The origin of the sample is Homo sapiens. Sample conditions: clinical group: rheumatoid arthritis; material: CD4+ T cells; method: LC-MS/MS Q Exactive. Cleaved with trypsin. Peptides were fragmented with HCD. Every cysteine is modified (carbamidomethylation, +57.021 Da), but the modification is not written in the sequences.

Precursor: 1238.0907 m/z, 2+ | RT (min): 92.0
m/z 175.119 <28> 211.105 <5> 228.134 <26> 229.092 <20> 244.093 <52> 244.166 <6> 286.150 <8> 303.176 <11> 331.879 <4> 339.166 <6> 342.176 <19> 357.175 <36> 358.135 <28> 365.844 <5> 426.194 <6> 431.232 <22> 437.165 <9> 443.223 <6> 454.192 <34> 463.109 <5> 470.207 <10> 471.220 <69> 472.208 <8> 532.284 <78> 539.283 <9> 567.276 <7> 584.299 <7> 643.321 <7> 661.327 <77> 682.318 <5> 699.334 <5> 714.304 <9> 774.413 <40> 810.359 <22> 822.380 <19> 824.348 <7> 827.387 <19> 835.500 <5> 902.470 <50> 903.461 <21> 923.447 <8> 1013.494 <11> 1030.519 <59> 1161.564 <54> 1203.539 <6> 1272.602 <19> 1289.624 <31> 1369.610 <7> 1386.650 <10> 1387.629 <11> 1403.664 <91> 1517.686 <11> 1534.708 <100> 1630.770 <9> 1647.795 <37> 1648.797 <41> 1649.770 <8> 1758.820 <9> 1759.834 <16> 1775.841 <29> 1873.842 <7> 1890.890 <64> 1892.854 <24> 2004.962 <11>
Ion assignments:
175.119 y1
211.105 b2-NH3
228.134 b2
229.092 int. NN
244.093 int. NE
286.150 y2-NH3
303.176 y2
339.166 int. NEI-H2O
342.176 b3
357.175 int. NEI
358.135 int. NNE
431.232 y3
443.223 a4
454.192 b4-NH3
471.220 b4
532.284 y4
567.276 b5-NH3
584.299 b5
643.321 y5-H2O
661.327 y5
699.334 b6
774.413 y6
810.359 b7-NH3
827.387 b7
902.470 y7
923.447 b8-NH3
1013.494 y8-NH3
1030.519 y8
1161.564 y9
1272.602 y10-NH3
1289.624 y10
1386.650 y11-NH3
1403.664 y11
1517.686 y12-NH3
1534.708 y12
1630.770 y13-NH3
1647.795 y13
1648.797 y13+i
1758.820 y14-NH3
1759.834 y14-NH3+i
1775.841 y14
1873.842 y15-NH3
1890.890 y15
Ranked matches:
- INNEIDQLMNQMQQIETQQR with an M+1 precursor | fairly confident
Modifications: none | Formula: C100H168N32O37S2 | Calculated mass: 2473.1690 Da | Matched intensity: 87% | Bonds covered: 18 of 19 | Protein match: Structural maintenance of chromosomes protein 3 (SMC3, Q9UQE7) | Protein positions: 707-726 | Observed mass: 2474.167 Da (M+1 peak)